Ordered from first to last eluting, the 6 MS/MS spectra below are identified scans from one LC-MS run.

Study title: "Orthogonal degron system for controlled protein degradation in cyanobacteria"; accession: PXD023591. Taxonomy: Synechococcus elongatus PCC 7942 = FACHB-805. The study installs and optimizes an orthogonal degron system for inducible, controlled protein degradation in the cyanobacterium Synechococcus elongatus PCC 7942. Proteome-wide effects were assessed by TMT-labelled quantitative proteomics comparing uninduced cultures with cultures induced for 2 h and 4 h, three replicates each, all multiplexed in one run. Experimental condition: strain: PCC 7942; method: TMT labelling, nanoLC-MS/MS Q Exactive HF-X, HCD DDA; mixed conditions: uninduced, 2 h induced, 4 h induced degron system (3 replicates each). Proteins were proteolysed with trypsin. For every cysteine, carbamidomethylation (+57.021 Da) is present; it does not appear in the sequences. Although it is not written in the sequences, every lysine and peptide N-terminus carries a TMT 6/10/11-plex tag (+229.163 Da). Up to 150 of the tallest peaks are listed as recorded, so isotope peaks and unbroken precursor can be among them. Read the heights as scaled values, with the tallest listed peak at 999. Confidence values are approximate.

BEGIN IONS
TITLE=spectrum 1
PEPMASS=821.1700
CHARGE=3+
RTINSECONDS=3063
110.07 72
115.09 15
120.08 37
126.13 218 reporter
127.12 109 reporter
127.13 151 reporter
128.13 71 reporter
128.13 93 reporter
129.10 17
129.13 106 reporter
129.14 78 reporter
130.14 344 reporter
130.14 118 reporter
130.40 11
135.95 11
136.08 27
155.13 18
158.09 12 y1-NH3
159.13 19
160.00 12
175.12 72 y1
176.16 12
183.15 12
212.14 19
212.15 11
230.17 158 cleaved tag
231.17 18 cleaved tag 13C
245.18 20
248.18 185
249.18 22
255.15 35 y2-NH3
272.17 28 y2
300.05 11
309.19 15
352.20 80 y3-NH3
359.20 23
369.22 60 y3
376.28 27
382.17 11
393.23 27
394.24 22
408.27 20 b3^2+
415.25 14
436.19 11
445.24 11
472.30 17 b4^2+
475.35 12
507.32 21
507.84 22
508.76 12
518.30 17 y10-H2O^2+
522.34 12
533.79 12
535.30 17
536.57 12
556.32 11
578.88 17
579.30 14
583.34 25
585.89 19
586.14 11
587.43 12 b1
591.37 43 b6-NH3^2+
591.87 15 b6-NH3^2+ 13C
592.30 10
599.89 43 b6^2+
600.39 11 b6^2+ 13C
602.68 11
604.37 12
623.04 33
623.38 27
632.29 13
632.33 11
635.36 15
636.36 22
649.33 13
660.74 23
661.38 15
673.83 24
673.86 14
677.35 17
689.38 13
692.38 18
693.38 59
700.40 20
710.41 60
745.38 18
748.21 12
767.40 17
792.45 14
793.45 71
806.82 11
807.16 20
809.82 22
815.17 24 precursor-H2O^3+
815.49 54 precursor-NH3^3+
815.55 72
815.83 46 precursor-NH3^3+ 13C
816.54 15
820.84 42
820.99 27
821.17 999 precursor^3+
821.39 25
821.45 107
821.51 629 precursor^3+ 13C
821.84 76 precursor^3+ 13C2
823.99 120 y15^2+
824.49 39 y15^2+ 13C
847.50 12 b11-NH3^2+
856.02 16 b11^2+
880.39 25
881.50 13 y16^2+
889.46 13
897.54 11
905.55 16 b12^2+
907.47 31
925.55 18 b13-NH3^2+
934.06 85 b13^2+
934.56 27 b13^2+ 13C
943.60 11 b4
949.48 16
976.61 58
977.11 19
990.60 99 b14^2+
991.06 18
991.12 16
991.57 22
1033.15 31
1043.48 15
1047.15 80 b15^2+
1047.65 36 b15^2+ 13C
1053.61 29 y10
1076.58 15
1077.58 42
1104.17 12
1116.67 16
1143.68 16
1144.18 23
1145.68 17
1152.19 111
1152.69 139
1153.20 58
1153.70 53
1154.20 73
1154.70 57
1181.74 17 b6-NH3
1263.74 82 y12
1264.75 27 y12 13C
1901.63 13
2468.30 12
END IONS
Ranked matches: {"KLDQVRPISSQVGLLPPR": "99%"}

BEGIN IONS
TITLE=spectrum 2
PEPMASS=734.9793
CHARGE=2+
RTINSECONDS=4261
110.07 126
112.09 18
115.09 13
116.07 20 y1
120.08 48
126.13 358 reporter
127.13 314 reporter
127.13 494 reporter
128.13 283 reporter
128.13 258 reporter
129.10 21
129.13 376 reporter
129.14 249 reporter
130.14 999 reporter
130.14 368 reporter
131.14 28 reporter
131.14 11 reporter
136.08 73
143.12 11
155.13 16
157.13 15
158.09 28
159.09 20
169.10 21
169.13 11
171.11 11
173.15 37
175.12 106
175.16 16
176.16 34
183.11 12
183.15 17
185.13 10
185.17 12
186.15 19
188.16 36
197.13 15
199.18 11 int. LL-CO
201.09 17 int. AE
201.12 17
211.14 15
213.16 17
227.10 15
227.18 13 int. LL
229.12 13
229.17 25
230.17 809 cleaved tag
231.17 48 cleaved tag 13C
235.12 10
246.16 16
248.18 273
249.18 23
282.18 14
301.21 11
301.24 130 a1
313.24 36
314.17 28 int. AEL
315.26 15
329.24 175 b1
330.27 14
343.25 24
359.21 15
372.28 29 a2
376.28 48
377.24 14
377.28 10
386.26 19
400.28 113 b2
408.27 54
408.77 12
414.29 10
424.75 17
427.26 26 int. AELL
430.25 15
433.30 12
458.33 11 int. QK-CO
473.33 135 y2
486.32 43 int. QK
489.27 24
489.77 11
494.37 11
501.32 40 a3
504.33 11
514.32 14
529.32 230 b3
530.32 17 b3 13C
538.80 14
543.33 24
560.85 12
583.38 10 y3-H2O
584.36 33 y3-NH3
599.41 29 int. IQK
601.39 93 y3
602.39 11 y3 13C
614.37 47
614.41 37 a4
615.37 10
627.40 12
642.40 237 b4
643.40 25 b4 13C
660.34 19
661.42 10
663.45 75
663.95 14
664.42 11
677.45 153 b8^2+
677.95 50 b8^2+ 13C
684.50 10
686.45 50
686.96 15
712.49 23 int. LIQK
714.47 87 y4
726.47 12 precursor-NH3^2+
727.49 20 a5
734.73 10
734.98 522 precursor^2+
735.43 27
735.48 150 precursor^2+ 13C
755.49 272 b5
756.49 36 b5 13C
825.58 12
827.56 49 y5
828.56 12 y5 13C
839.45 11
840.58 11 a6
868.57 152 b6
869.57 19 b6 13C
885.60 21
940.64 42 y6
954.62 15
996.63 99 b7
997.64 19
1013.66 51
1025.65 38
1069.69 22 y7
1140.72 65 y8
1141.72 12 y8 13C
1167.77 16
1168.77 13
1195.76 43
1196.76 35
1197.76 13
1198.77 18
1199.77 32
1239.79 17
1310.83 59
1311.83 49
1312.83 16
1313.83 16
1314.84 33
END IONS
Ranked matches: {"VAELLIQKP": "99%"}

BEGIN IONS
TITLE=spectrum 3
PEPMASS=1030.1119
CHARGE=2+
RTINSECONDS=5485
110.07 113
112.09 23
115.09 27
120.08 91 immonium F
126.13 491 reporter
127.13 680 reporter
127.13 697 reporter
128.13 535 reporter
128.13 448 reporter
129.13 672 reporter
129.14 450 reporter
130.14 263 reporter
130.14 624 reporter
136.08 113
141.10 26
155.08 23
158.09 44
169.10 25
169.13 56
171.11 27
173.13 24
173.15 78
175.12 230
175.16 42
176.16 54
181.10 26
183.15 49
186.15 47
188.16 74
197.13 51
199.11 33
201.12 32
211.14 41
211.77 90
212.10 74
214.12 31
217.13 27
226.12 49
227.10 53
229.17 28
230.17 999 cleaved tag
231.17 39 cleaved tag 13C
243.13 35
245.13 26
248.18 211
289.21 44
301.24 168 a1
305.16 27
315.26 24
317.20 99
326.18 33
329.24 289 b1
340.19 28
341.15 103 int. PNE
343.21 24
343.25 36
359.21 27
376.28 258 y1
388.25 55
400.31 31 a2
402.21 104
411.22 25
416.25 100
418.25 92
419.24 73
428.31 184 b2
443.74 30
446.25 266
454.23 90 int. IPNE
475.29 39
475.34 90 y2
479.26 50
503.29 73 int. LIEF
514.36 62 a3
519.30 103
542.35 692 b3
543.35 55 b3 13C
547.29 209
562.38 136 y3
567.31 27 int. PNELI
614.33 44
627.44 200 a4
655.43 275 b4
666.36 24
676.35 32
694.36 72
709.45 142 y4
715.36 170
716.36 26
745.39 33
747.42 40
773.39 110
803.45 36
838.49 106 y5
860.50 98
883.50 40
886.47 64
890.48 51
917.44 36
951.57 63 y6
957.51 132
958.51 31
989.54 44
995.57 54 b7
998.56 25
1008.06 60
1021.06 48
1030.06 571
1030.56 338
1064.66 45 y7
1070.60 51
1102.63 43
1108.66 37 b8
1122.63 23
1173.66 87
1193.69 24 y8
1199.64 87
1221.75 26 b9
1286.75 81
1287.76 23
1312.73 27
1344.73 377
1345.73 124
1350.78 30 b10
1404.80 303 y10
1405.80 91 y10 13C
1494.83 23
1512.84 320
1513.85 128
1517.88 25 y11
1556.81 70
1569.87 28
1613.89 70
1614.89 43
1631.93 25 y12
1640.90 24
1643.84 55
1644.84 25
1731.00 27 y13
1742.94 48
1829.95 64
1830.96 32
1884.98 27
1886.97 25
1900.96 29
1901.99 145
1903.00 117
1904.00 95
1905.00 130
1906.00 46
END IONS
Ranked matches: {"VVNIPNELIEFSVK": "99%"}
Likely co-fragmented peptide: SETPELAIEISLQPFR, 2+, precursor 1030.07. Ions: y1 at 175.12, y3 at 419.24, b2 at 446.25, b3 at 547.29, y6 at 747.42, b5 at 773.39, y7 at 860.50, b6 at 886.47, b7 at 957.51, y8 at 989.54, b8 at 1070.60, y9 at 1102.63, y10 at 1173.66, b9 at 1199.64, y11 at 1286.75, b10 at 1312.73, b12 at 1512.84, y14 at 1613.89, b13 at 1640.90, y15 at 1742.94

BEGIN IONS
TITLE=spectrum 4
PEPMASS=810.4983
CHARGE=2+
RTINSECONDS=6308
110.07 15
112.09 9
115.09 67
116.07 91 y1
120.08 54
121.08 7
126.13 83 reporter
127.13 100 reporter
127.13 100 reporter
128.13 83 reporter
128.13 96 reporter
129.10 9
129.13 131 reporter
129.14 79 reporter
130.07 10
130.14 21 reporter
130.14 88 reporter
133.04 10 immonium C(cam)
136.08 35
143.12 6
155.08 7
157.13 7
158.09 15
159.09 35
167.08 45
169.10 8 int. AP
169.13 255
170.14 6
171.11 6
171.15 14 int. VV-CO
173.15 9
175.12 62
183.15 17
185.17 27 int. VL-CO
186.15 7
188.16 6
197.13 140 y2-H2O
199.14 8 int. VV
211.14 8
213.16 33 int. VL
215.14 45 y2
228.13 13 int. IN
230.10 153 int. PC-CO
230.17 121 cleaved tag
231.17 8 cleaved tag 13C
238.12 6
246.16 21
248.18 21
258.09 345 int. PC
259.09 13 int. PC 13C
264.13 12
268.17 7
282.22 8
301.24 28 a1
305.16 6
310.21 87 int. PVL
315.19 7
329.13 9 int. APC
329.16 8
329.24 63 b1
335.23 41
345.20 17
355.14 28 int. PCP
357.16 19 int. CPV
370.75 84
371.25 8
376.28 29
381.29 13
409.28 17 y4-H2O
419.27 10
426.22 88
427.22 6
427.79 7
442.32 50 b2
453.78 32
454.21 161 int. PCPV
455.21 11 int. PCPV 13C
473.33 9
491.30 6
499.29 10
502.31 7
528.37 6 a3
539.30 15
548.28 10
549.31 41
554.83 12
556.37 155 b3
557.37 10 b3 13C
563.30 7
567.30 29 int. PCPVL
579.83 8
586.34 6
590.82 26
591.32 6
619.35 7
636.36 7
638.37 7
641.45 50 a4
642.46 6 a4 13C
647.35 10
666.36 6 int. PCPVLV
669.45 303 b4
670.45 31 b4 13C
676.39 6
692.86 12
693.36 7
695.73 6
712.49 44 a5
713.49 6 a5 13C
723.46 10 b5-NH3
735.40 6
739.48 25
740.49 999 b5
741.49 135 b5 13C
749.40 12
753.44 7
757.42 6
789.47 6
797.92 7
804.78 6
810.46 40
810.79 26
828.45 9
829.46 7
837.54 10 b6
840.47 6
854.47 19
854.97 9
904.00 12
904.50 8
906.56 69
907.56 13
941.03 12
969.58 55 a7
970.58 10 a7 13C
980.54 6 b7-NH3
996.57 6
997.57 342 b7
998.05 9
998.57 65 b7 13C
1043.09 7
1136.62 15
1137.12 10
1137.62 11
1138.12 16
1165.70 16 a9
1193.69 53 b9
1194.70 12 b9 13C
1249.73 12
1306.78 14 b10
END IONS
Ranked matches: {"VINLAPCPVLVVP": "90%"}

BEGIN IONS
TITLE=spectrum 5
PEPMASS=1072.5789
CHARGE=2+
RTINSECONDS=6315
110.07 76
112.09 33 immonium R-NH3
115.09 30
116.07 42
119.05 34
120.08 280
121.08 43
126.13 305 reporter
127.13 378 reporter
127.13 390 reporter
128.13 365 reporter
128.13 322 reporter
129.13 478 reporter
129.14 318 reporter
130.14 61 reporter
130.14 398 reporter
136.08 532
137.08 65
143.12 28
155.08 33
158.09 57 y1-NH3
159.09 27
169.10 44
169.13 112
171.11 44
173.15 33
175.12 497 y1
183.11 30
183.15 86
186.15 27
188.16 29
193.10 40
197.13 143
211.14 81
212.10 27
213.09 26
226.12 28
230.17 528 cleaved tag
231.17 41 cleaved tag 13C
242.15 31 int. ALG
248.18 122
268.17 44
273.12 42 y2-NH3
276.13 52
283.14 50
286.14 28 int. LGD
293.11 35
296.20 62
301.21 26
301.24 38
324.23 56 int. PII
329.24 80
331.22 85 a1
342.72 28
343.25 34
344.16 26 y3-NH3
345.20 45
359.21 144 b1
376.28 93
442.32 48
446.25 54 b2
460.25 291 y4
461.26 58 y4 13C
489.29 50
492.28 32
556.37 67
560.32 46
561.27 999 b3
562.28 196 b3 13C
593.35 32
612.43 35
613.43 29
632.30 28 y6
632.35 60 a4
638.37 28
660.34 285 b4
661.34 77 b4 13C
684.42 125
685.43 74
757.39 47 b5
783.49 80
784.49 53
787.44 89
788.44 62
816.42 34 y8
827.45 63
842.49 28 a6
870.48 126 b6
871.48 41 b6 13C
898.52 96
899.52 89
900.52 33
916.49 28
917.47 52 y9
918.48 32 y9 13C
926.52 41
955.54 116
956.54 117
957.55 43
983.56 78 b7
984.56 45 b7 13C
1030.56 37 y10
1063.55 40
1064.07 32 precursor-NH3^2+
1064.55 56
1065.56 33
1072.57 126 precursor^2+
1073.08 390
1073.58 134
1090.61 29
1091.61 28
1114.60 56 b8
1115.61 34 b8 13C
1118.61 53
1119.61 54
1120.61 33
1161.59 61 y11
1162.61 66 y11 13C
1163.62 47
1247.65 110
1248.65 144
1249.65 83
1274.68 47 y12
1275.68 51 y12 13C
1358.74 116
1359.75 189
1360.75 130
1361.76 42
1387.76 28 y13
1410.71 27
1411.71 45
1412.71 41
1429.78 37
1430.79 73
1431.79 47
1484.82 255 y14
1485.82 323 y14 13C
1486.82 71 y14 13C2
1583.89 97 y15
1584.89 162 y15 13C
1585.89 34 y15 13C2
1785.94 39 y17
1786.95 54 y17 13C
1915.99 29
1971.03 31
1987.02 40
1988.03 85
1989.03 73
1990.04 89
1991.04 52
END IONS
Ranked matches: {"ESDVPIIMLTALGDVADR": "99%"}
Likely co-fragmented peptide: VLNQVDGYEYFQVAPVVFEGAVGSAGLR, 3+, precursor 1071.91. Ions: b2 at 442.32, b3 at 556.37, y6 at 560.32, b4 at 684.42, b5 at 783.49, y9 at 787.44, b6 at 898.52, y10 at 916.49, b7 at 955.54, y11 at 1063.55, b8 at 1118.61, b9 at 1247.65, y14 at 1358.74, b10 at 1410.71, y15 at 1429.78

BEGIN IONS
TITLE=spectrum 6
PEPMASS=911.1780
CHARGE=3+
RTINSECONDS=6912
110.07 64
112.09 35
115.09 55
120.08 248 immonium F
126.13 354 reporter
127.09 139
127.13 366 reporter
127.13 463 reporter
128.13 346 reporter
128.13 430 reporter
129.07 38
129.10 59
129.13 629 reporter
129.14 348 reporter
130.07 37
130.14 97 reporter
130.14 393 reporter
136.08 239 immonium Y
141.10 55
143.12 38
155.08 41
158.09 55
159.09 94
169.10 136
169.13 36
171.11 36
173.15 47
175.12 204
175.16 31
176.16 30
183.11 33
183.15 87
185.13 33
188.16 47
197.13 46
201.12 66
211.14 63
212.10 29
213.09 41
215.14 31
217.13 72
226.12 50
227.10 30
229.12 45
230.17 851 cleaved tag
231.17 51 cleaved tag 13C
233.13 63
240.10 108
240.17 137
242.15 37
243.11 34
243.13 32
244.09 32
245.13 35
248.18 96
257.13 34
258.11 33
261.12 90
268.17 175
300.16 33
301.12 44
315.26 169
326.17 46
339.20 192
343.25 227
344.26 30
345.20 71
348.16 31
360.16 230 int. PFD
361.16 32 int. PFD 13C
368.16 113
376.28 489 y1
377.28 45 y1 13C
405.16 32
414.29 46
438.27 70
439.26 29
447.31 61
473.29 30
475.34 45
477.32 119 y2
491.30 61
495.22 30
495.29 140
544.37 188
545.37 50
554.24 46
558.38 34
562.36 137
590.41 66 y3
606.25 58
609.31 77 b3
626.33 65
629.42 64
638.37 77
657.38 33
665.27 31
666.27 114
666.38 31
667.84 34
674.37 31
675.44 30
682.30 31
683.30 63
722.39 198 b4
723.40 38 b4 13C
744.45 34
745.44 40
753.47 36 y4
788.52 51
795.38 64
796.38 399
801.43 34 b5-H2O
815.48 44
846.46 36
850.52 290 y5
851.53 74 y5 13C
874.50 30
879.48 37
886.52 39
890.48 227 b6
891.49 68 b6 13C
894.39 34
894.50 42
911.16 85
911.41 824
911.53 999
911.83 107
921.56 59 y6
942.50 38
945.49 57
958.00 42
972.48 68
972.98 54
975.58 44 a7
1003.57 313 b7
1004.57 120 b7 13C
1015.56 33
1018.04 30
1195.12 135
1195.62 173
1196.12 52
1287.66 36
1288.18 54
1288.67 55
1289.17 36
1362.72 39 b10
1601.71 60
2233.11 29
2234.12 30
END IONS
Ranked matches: {"SYELPALPFDYTALAPYITK": "99%"}